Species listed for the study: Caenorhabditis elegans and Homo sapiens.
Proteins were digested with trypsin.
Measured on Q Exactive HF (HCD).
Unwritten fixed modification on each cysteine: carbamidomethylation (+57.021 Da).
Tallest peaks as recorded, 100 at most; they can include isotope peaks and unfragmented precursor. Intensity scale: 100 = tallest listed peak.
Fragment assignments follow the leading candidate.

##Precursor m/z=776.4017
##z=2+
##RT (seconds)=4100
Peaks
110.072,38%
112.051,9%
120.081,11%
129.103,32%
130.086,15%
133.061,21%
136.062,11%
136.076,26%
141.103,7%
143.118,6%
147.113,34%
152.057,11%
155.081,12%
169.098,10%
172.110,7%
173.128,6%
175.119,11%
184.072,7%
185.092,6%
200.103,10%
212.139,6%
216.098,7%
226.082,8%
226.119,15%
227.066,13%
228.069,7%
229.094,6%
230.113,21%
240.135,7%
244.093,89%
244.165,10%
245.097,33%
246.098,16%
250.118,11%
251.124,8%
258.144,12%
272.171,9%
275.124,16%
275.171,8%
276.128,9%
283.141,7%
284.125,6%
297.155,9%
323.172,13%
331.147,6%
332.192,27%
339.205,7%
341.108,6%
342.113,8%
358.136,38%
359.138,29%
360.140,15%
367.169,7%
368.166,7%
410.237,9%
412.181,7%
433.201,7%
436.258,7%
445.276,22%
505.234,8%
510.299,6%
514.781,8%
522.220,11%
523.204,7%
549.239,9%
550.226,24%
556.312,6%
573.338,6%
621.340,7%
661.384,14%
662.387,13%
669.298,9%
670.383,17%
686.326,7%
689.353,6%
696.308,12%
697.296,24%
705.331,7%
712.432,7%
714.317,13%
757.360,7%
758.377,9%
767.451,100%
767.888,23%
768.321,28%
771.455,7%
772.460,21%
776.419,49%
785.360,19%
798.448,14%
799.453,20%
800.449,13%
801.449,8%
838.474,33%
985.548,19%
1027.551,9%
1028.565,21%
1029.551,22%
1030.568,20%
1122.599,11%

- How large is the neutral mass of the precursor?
  1550.789 Da, found by subtracting 1.00728 from the m/z and multiplying the difference by 2.

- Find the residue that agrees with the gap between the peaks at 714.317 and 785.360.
  The observed gap, 71.043, agrees with the residue mass of alanine (A), 71.037.

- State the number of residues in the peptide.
  14 amino acid residues.

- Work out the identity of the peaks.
  imm. H = 110.07, imm. F = 120.08, y(1)-H2O = 129.10, y(1)-NH3 = 130.09, internal AP-CO = 141.10, y(1) = 147.11, internal AP = 169.10, a(2) = 172.11, b(2) = 200.10, internal PQ = 226.12, y(2)-NH3 = 258.14, y(2) = 275.17, b(3)-H2O = 283.14, b(3)-NH3 = 284.13, internal PPQ = 323.17, y(3) = 332.19, internal PQL = 339.21, b(4)-H2O = 412.18, b(8)-NH3^2+ = 433.20, internal PPQL = 436.26, y(4) = 445.28, b(5)-H2O = 549.24, b(5)-NH3 = 550.23, y(5)-NH3 = 556.31, y(5) = 573.34, y(6) = 670.38, a(6) = 686.33, b(6)-H2O = 696.31, b(6)-NH3 = 697.30, b(6) = 714.32, a(7) = 757.36, y(7) = 767.45, prec-NH3^2+ = 767.89, b(7)-NH3 = 768.32, b(7) = 785.36, y(8) = 838.47, y(9) = 985.55, y(10) = 1122.60

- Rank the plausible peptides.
  QATEHFAPPQLGQK
Chance of being right: 99%

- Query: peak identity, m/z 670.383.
  For m/z 670.383, the assignment is y(6): the last 6 residues (PQLGQK), charge 1+.

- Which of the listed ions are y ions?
  y1, y2, y3, y4, y5, y6, y7, y8, y9 and y10.

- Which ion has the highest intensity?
  The peak at m/z 767.451 belongs to y(7), i.e. the last 7 residues (PPQLGQK), charge 1+.